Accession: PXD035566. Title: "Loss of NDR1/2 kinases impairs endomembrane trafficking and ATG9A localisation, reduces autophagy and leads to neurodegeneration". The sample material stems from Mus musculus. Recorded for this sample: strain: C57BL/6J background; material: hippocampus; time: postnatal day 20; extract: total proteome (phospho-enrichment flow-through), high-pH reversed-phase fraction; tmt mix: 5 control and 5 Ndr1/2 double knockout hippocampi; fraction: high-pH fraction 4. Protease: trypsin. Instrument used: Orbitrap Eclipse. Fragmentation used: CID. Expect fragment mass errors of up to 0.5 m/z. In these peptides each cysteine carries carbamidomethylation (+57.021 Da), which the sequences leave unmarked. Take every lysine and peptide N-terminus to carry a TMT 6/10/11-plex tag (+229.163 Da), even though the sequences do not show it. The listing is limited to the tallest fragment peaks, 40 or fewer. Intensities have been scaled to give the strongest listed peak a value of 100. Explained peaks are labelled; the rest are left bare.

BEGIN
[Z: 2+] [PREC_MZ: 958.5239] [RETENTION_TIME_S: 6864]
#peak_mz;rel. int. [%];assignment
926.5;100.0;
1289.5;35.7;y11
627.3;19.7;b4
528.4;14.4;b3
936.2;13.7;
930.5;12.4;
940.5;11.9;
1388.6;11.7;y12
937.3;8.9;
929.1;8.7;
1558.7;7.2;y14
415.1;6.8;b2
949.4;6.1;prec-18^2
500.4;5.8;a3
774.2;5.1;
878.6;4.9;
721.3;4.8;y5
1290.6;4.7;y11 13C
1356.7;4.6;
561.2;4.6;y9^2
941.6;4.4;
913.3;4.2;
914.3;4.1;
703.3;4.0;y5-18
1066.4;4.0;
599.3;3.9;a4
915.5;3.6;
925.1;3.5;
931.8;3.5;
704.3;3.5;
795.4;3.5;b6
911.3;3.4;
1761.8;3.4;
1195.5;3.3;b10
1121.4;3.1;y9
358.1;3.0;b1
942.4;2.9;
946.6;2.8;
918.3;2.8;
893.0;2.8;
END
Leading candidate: QGIVPAGLTENELW(+3.99)R
How sure: 85%
Formula: C82[13C]4H139N22[15N]O26
Theoretical neutral mass: 1915.0366 Da
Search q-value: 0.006
Source protein: Sideroflexin-1 (Sfxn1, Q99JR1)
Protein positions: 56-70
Neutral mass: 1915.033 Da